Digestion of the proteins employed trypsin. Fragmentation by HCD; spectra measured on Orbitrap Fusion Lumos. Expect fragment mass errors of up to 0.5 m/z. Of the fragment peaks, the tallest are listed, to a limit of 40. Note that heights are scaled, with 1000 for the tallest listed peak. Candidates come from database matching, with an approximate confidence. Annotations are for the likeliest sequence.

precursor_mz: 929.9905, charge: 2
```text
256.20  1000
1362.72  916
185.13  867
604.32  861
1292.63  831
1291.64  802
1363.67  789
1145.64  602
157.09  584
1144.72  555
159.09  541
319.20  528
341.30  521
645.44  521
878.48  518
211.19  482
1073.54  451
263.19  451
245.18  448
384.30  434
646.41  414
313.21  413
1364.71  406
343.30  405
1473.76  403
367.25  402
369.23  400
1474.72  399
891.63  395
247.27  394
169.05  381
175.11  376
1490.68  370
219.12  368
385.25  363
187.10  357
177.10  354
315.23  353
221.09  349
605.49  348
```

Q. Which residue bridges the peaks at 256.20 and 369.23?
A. A gap of 113.03 fits leucine or isoleucine (L/I), residue mass 113.08.

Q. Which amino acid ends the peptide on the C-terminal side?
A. Residue: tyrosine (Y).

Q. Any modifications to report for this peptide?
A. No modifications to list.

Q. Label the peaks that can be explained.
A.
y2 +HY	319.20
y5 +AVD	604.32
y9	1073.54
y10 +A	1144.72
y11 +F	1291.64
y12 +A	1362.72
y13 +Q	1490.68
b2 +IA	185.13
b3 +A	256.20
b4 +L	369.23
a2	157.09
a4	341.30
y5 13C	605.49
y12 13C	1363.67

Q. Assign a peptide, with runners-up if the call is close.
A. {"IAALQAFADQLIAVDHY": "very strong"}

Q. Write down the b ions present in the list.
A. b2, b3 and b4.